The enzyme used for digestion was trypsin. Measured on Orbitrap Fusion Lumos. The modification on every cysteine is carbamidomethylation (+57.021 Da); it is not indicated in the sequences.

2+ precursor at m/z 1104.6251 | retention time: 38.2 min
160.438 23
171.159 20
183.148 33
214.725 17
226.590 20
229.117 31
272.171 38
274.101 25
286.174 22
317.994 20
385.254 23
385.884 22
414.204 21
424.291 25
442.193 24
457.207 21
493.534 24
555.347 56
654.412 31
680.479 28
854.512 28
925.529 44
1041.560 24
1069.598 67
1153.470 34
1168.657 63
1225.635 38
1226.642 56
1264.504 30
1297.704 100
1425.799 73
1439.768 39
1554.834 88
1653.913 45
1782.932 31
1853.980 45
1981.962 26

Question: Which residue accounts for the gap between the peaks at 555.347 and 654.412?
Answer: For a gap of 99.065, the match is valine (V), with residue mass 99.068.

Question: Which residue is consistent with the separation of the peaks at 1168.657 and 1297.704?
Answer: A difference of 129.047 is observed; it matches glutamate (E), residue mass 129.043.

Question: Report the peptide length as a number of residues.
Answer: Residues: 19.

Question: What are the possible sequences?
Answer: KLIAEVEKEVQSQLEVLPR
Match probability: 99%
Alternatives: nothing close

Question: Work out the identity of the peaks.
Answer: 229.12 -> internal EV, 272.17 -> y2, 385.25 -> y3, 555.35 -> b5, 654.41 -> b6, 854.51 -> y7, 1069.60 -> y9, 1168.66 -> y10, 1297.70 -> y11, 1425.80 -> y12, 1554.83 -> y13, 1653.91 -> y14, 1782.93 -> y15, 1853.98 -> y16